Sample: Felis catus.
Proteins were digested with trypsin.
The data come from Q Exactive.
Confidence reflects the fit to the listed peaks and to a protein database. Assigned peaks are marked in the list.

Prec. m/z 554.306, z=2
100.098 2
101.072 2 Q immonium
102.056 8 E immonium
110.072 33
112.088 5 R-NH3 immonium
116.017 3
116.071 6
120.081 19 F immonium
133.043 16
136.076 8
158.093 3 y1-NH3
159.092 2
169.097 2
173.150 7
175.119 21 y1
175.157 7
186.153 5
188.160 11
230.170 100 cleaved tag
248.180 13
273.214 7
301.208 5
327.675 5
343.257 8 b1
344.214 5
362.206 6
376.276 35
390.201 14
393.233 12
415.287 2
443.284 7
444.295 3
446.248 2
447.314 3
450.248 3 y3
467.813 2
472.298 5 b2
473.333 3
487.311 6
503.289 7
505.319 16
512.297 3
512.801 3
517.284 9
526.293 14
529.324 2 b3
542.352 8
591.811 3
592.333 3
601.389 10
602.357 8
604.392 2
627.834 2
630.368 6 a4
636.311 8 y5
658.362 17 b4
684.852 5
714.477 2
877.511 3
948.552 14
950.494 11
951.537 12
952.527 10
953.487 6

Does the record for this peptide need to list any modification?
Yes, record a TMT 6/10/11-plex tag on the N-terminus.

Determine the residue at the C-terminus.
Arginine, symbol R.

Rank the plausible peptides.
(+229.16)-LEGEFQR
ID confidence: highly likely, 95%
Also possible: n/a

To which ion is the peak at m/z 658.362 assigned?
m/z 658.362: b4, the first 4 residues (LEGE), charge 1+.